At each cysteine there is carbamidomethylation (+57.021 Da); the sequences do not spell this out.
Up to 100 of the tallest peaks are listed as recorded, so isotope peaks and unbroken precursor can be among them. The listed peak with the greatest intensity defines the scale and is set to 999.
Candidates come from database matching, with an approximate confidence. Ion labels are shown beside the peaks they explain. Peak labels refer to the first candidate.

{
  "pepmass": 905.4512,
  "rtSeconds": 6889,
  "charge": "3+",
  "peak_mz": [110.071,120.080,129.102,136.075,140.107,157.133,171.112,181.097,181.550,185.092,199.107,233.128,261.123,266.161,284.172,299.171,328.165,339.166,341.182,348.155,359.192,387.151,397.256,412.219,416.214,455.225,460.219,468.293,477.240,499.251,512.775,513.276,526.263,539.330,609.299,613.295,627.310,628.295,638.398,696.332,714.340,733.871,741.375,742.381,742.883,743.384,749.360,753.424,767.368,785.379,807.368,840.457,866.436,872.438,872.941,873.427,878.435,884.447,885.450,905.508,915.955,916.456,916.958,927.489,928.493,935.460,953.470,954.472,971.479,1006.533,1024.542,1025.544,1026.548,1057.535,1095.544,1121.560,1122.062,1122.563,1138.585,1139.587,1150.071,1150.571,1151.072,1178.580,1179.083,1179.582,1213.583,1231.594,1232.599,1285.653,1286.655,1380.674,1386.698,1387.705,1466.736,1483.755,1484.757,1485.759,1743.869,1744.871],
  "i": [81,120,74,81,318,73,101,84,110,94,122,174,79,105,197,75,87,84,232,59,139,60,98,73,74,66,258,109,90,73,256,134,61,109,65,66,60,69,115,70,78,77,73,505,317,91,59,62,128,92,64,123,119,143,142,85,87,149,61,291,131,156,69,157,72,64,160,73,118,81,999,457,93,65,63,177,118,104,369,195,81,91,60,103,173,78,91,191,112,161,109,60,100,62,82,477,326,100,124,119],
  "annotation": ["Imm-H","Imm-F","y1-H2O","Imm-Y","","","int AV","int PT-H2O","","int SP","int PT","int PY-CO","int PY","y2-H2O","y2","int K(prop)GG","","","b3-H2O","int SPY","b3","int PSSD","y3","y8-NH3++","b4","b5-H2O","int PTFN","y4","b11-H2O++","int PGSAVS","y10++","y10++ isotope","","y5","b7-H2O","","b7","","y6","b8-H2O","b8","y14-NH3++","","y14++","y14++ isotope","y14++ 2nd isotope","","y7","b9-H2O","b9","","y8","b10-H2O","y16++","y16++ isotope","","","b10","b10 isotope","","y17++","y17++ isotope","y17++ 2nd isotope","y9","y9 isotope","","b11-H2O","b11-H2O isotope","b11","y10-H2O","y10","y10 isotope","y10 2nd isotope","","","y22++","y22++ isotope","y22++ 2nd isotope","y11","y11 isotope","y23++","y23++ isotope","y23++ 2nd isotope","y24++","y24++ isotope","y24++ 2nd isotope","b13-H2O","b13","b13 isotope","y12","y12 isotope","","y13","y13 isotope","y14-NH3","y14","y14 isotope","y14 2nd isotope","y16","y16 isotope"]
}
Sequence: SSK(prop)GGPGSAVSPYPTFNPSSDVAALHK
Probability correct: 75%
Other candidates: something unlisted (25%)

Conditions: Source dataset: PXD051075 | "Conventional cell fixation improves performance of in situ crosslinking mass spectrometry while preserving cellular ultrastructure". Species listed for the study: Escherichia coli and Homo sapiens. Conditions of this sample: strain: A549; material: cells; treatment: 4% formaldehyde fixation; dose: 1 mM labeling reagent; time: 30 min labeling; medium: Ham's F-12K with 10% FBS. Enzyme used for proteolysis: trypsin. Fragmentation by HCD; spectra measured on Orbitrap Eclipse.